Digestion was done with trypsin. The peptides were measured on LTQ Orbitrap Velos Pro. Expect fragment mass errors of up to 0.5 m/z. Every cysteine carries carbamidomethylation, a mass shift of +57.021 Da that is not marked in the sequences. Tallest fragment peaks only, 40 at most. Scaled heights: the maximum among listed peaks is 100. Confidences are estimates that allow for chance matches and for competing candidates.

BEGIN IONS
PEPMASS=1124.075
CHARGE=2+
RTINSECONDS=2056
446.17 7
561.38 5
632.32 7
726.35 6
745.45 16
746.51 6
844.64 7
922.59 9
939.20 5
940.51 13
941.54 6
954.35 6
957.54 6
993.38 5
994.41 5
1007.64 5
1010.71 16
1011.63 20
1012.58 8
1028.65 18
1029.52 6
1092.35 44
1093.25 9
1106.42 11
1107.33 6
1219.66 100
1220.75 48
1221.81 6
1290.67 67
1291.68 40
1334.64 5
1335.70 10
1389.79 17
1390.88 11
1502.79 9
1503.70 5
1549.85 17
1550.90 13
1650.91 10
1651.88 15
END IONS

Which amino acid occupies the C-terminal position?
It is arginine (R).

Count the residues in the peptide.
21 residues long.

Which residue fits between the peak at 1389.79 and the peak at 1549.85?
They sit 160.06 apart, and that matches cysteine (C) with carbamidomethylation (residue mass 160.03).

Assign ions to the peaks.
446.17 [y4+] | 561.38 [y5+] | 632.32 [y6+] | 745.45 [y7+] | 746.51 [y7+ M+1] | 844.64 [y8+] | 940.51 [b9-NH3+] | 941.54 [b9-NH3+ M+1] | 957.54 [b9+] | 1007.64 [y9+] | 1028.65 [b10+] | 1029.52 [b10+ M+1] | 1219.66 [y11+] | 1220.75 [y11+ M+1] | 1290.67 [y12+] | 1291.68 [y12+ M+1] | 1389.79 [y13+] | 1390.88 [y13+ M+1] | 1502.79 [b14+] | 1503.70 [b14+ M+1] | 1549.85 [y14+] | 1550.90 [y14+ M+1] | 1650.91 [y15+]

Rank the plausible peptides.
LLNAGQTCVAPDYVLADATVR (prob. 0.99)